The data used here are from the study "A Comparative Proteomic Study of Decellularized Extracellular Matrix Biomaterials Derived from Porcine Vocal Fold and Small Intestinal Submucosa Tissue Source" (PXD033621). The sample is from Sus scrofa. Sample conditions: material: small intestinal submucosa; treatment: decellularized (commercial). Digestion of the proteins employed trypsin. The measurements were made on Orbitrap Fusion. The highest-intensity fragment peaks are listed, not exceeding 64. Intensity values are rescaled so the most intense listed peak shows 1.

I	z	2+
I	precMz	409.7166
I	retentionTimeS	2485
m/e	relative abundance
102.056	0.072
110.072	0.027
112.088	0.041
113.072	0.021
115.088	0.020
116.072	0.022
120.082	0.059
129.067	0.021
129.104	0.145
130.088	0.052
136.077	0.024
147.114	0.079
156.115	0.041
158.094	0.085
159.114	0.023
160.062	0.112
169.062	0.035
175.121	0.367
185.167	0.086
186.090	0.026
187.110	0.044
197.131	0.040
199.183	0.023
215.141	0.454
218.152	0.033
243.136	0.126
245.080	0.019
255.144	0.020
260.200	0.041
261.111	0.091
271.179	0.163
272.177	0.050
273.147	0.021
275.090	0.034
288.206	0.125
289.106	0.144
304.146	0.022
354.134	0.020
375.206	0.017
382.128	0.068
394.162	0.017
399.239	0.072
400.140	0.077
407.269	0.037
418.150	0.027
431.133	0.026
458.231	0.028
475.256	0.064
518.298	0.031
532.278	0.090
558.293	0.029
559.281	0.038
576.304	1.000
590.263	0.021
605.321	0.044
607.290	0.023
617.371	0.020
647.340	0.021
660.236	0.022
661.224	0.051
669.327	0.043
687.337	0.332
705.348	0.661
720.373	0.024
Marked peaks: no assignments
Putative IDs: not identified
Measured neutral mass: 817.419 Da